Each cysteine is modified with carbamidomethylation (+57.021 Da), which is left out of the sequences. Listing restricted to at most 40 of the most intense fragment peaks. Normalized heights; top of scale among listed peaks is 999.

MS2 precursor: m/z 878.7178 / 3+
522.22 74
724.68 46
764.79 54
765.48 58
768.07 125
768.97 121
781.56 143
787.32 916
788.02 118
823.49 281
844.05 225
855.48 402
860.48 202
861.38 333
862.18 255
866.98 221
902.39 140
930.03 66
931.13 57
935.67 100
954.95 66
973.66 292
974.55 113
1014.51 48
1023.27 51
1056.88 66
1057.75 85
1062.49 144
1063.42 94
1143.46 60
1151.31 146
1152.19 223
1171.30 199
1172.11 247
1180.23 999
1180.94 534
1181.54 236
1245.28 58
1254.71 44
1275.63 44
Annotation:
- 522.22: y6
- 765.48: y8
- 768.07: y21(3+)
- 787.32: b14(2+) or y22(3+)
- 860.48: b8-NH3
- 866.98: b15(2+)
- 902.39: y9
- 930.03: y17(2+)
- 935.67: b16(2+)
- 973.66: y18(2+)
- 1014.51: b9
- 1023.27: y19(2+)
- 1056.88: b18(2+)
- 1062.49: y10
- 1063.42: y10 M+1
- 1143.46: y11-H2O
- 1151.31: y21(2+)
- 1180.23: y22(2+)
- 1275.63: y12
Putative peptide: FKGPCVSTHNCANVCHNEGFGGGK
Probability: 90%
Mods: only the fixed ones; Chemical formula: C109H164N36O35S3; Monoisotopic mass: 2633.1322 Da; Precursor mass error: -0.2 ppm; Intensity explained: 50%; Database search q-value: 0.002; Source protein: Defensin-like protein 1 (PDF2.3, Q9ZUL7); Organism: Arabidopsis thaliana; Measured neutral mass: 2633.132 Da; Order not fixed by the main ion series: F1-K2, P4-C5, T8-H9, N10-A12, N13-V14, N17-E18, G19-K24

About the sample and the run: Taxonomy: Arabidopsis thaliana. The protein sample was treated with trypsin for digestion. MS used: LTQ Orbitrap Velos. Fragment tolerance: 0.5 m/z.